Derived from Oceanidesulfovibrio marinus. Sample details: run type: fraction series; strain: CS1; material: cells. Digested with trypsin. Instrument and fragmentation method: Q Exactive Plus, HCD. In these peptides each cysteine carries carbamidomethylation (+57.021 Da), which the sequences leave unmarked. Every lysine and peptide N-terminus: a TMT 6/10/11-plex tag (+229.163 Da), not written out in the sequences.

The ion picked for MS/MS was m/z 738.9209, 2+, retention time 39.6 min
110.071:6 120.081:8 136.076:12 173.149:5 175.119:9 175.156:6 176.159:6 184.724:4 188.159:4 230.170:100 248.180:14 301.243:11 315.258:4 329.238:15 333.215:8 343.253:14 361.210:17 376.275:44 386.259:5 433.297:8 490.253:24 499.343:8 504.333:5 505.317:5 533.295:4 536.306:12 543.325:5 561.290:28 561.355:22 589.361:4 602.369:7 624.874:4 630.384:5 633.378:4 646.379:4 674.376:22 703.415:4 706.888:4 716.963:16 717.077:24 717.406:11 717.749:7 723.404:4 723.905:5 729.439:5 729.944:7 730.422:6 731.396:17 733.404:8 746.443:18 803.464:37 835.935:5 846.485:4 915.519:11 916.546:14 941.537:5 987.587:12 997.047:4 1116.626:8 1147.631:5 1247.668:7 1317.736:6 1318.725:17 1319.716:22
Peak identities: 376.275 [y(1)]; 536.306 [y(2)]; 746.443 [y(4)]; 803.464 [y(5)]; 916.546 [y(6)]; 987.587 [y(7)]; 1116.626 [y(8)]; 361.210 [b(1)]; 490.253 [b(2)]; 561.290 [b(3)]; 674.376 [b(4)]; 731.396 [b(5)]; 941.537 [b(7)]; 333.215 [a(1)]; 533.295 [a(3)]; 646.379 [a(4)]; 230.170 [whole tag]
Matches: {"MEALGPLCK": "very high"}
Modified residues: only the fixed ones; Molecular formula: C59[13C]8H115N13[15N]2O17S2; Bonds covered: 7 of 8; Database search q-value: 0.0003
Probably co-isolated: VGLMLGDGQK, charge 2, m/z 738.44; its peaks: 386.259 [b(2)]; 499.343 [b(3)]; 504.333 [y(2)]; 561.355 [y(3)]; 630.384 [b(4)]; 733.404 [y(5)]; 846.485 [y(6)]; 915.519 [b(7)]; 1147.631 [y(9)]